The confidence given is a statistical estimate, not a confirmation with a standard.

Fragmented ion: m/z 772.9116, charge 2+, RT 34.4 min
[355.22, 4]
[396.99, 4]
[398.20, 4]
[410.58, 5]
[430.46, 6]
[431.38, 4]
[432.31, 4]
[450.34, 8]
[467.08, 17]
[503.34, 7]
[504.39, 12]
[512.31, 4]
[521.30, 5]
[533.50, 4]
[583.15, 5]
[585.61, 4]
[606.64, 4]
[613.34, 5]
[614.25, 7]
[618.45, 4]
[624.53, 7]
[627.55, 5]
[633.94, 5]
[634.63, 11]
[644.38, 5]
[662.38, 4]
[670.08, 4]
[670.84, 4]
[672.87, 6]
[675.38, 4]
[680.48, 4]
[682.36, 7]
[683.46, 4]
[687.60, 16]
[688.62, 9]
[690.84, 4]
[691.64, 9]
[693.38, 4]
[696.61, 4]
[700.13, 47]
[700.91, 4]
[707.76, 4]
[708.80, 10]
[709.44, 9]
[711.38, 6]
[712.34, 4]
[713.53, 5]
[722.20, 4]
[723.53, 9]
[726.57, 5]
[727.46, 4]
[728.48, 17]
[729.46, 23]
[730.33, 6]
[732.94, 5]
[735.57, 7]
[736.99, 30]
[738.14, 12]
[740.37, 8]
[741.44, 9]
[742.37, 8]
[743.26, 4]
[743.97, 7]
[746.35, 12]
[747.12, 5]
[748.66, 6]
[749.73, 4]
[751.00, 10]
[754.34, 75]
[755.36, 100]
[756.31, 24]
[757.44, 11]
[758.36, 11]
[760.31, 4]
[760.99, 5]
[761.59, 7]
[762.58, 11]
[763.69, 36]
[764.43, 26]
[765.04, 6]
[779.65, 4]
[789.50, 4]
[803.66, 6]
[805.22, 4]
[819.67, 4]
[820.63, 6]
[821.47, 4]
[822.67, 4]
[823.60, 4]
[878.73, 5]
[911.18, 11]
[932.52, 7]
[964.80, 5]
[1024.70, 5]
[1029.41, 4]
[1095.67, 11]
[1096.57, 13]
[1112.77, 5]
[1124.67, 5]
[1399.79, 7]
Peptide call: RQVHIGQLYSTDK
Est. probability: 0.98
Modified residues: none; Theoretical neutral mass: 1543.8107 Da; Matched intensity: 21%; Backbone bonds with an ion: 7 of 12; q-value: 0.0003; Taxon: Mus musculus; Observed mass: 1543.809 Da
Peak annotations:
  432.31 y4-H2O
  450.34 y4
  467.08 b8^2
  503.34 b4-H2O
  504.39 b4-NH3
  521.30 b4
  613.34 y5
  634.63 b5
  691.64 b6
  700.13 b12^2
  709.44 y6-NH3
  726.57 y6
  763.69 prec-H2O^2
  819.67 b7
  932.52 b8
  1024.70 y9
  1095.67 b9

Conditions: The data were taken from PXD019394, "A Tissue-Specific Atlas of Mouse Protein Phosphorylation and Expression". Sample from Mus musculus. Experimental condition: run type: fraction series; material: brain; extract: whole proteome, in-gel tryptic digest; fraction: 12. Proteins were subjected to digestion with trypsin. The spectra come from LTQ Orbitrap, and fragmentation was by CID. Fragment tolerance: 0.5 m/z.